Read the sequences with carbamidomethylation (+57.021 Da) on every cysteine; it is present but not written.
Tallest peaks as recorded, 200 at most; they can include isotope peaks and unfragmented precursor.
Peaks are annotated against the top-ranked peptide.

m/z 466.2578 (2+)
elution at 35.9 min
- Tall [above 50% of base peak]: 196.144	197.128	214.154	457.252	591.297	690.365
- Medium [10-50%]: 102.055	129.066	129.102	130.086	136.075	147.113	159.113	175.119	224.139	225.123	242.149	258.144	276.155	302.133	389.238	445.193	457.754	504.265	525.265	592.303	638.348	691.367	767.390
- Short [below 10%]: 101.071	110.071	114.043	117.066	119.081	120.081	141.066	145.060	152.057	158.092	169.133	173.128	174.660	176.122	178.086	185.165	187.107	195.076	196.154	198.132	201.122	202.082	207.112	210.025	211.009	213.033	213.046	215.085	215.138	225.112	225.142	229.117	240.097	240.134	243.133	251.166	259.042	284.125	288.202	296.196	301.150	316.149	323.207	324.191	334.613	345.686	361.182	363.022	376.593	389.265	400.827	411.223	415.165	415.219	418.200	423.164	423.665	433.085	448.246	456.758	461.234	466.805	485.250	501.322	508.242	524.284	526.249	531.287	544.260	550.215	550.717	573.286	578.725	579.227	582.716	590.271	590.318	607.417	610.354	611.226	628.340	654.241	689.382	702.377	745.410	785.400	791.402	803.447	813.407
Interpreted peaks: 101.071 -> a1, 102.055 -> imm E, 129.102 -> y1-H2O, 130.086 -> y1-NH3, 147.113 -> y1, 159.113 -> int VS-CO, 187.107 -> int VS, 201.122 -> int N[Deamidated]L-CO, 214.154 -> a2, 215.138 -> int LE-CO, 224.139 -> b2-H2O, 225.123 -> b2-NH3, 225.142 -> b2-H2O M+1, 229.117 -> int N[Deamidated]L, 242.149 -> b2, 243.133 -> int LE, 258.144 -> y2-H2O, 276.155 -> y2, 284.125 -> int VSN[Deamidated]-H2O, 302.133 -> int VSN[Deamidated], 316.149 -> int SN[Deamidated]L, 323.207 -> b3-H2O, 324.191 -> b3-NH3, 345.686 -> y6++, 389.238 -> y3, 411.223 -> b4-NH3, 415.219 -> int IVSN[Deamidated], 445.193 -> int SN[Deamidated]LE, 457.252 -> p-H2O++, 457.754 -> p-H2O++ M+1, 504.265 -> y4, 525.265 -> b5-H2O, 526.249 -> b5-NH3, 573.286 -> y5-H2O, 591.297 -> y5, 592.303 -> y5 M+1, 638.348 -> b6-H2O, 690.365 -> y6, 691.367 -> y6 M+1, 767.390 -> b7-H2O, 785.400 -> b7, 803.447 -> y7
Candidate: QIVSN[Deamidated]LEK
Reliability: about even
Other possibilities: QLVSN[Deamidated]LEK (about even)
Mass alone cannot separate the I and L versions.

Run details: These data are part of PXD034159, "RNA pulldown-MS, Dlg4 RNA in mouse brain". Material from Mus musculus was analysed. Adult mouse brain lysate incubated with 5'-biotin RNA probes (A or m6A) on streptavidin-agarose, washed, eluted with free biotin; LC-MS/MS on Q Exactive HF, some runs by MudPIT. Sample conditions: material: brain lysate; extract: RNA pulldown eluate (biotin elution). For digestion, trypsin was used. For these measurements the instrument was Q Exactive HF.